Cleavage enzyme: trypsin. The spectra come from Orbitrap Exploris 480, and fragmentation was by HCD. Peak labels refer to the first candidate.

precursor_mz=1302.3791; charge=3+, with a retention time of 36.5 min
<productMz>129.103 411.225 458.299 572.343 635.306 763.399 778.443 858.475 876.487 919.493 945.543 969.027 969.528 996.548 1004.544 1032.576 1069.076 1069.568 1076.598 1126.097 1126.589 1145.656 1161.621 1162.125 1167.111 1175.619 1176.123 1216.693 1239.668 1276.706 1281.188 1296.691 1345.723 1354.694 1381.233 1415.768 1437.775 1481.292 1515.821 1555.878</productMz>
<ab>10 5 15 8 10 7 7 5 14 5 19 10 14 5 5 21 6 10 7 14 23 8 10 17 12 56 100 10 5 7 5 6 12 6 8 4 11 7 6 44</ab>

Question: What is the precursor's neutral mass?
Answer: Multiplying (m/z − 1.00728) by 3 gives a neutral mass of 3904.115 Da.

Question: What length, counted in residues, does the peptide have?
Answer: The peptide is 35 residues long.

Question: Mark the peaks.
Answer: 458.299 is y4, 572.343 is y5 +N, 945.543 is y8 +PLY, 1032.576 is y9 +S, 1145.656 is y10 +I, 1216.693 is y11 +A, 1555.878 is y14 +PLE, 778.443 is y14²⁺, 635.306 is b5, 763.399 is b6 +K, 876.487 is b7 +I, 1076.598 is b9 +SL, 1239.668 is b10 +Y, 1354.694 is b11 +D, 919.493 is b16²⁺, 969.027 is b17²⁺ +V, 1004.544 is b18²⁺ +A, 1069.076 is b19²⁺ +E, 1126.097 is b20²⁺ +N, 1175.619 is b21²⁺ +V, 129.103 is y1-H2O, 858.475 is b7-H2O, 1167.111 is b21-NH3²⁺, 1296.691 is precursor-NH3³⁺, 411.225 is internal PLEA, 969.528 is b17²⁺+i, 1126.589 is b20²⁺+i, 1176.123 is b21²⁺+i

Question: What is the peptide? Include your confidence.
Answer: VKYEDKISLYDAKGNLVAENVPLEAISPLYNPTIK, almost certain, 99%

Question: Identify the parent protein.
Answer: Methyl-coenzyme M reductase subunit beta (mcrB, Q6LWZ9, Methanococcus maripaludis), residues 2 to 36.